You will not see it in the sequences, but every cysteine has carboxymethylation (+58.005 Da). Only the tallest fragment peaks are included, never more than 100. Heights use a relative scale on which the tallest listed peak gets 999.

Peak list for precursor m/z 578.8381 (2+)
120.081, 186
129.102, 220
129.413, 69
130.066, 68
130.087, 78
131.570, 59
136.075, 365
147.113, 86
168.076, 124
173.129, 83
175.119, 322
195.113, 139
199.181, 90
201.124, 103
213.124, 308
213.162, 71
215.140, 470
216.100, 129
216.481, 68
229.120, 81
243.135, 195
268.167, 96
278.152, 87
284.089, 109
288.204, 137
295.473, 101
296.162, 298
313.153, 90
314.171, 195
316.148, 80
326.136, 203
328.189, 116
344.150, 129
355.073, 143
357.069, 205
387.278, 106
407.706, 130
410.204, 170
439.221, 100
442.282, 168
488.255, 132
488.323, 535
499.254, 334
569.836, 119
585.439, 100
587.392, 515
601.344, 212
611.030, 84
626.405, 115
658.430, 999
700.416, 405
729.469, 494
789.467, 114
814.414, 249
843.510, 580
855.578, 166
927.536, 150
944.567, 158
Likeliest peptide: [Formyl]-LATNAAVTVLR, strong
Share of listed intensity explained: 52%; Stretches of unproven order: L1-A2
Explained peaks: 175.119 -> y1, 288.204 -> y2, 387.278 -> y3, 488.323 -> y4, 587.392 -> y5, 658.430 -> y6, 729.469 -> y7, 843.510 -> y8, 944.567 -> y9, 213.124 -> b2, 314.171 -> b3, 499.254 -> b5, 927.536 -> y9-NH3, 195.113 -> b2-H2O, 296.162 -> b3-H2O, 410.204 -> b4-H2O, 569.836 -> parent-H2O++, 173.129 -> internal VT-CO, 201.124 -> internal VT, 213.162 -> internal VL, 216.100 -> internal TN

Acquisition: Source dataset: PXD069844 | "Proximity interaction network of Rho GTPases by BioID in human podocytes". The sample was taken from Homo sapiens. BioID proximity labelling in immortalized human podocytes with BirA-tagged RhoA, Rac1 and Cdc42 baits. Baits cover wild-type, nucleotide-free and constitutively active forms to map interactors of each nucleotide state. Experimental condition: material: immortalized podocytes, streptavidin pulldown; treatment: BioID bait Cdc42; genotype: wild type. Protease for the digest: trypsin. MS/MS acquired on Orbitrap Fusion.